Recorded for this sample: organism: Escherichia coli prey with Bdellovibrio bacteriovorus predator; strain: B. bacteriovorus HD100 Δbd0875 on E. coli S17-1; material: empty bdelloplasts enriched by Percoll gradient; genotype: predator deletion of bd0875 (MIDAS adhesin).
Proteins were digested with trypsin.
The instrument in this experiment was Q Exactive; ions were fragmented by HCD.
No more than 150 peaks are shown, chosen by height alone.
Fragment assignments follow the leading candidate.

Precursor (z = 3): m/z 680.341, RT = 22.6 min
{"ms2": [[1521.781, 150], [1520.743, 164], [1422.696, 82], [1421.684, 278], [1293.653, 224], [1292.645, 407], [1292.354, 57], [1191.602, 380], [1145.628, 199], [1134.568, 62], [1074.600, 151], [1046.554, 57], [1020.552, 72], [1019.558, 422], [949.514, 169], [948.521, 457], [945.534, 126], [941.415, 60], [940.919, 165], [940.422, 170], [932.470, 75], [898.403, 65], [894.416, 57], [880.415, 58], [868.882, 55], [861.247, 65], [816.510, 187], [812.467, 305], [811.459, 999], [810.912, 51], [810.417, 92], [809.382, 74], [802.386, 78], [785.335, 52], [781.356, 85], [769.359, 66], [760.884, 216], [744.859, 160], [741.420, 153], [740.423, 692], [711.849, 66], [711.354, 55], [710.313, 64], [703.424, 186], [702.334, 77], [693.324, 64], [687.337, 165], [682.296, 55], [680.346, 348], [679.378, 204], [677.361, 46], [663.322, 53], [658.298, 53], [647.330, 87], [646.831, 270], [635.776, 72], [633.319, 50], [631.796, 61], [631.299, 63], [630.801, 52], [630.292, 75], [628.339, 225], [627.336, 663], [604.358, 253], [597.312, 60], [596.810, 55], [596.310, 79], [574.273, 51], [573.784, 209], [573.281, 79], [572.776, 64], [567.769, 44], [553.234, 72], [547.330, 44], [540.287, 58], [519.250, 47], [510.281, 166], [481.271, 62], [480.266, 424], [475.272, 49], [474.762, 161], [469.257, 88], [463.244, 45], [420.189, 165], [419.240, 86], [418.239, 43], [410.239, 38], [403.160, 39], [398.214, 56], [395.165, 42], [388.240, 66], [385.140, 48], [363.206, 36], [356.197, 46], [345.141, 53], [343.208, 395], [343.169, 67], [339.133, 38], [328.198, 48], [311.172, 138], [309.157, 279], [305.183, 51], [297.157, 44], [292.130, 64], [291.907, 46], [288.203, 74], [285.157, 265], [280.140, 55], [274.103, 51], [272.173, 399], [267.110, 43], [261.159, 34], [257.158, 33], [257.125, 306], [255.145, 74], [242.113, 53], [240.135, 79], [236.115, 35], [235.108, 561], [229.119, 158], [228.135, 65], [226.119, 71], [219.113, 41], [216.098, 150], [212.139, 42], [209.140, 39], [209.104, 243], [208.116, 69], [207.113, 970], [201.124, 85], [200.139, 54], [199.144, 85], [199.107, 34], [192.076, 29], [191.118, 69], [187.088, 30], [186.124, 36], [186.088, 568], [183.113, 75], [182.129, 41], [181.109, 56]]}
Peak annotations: 811.459 -> y7 | 207.113 -> a2 | 740.423 -> y6 | 627.336 -> y5 | 186.088 -> internal GQ | 235.108 -> b2 | 948.521 -> y8 | 480.266 -> y4 | 1019.558 -> y9 | 1292.645 -> y12 | 272.173 -> y2 | 343.208 -> y3 | 1191.602 -> y11 | 680.346 -> p+++ | 257.125 -> internal AGQ | 812.467 -> y7 M+1 | 1421.684 -> y13 | 646.831 -> y12++ | 285.157 -> internal GQV | 209.104 -> internal AH | 628.339 -> y5 M+1 | 1293.653 -> y12 M+1 | 760.884 -> y14++ | 510.281 -> y9++ | 420.189 -> b4 | 1520.743 -> y14 | 474.762 -> y8++ | 229.119 -> internal VE | 741.420 -> y6 M+1 | 810.417 -> y15++ | 469.257 -> internal HAIF | 647.330 -> y12++ M+1 | 201.124 -> internal VE-CO | 199.144 -> internal VV | 1422.696 -> y13 M+1 | 596.310 -> y11++ | 702.334 -> y13-H2O++ | 255.145 -> y2-NH3 | 1020.552 -> y9 M+1 | 208.116 -> a2 M+1 | 228.135 -> internal QV | 292.130 -> b3 | 1134.568 -> y10 | 481.271 -> y4 M+1 | 597.312 -> y11++ M+2 | 181.109 -> internal AH-CO | 280.140 -> internal AHA | 711.354 -> y13++ | 596.810 -> y11++ M+1 | 200.139 -> internal QV-CO | 345.141 -> internal TGDA | 274.103 -> internal TGD | 810.912 -> y15++ M+1 | 519.250 -> b5 | 463.244 -> y4-NH3 | 395.165 -> internal DAHA | 403.160 -> b4-NH3 | 261.159 -> internal IF
Sequences that fit:
1) YAGQVVETGDAHAIFHAPR	confident, 99%
Modified residues: none | Molecular formula: C91H135N27O27 | Matched intensity: 66% | Bonds covered: 16 of 18 | Neutral mass: 2038.001 Da | Termini: one end was not made by the enzyme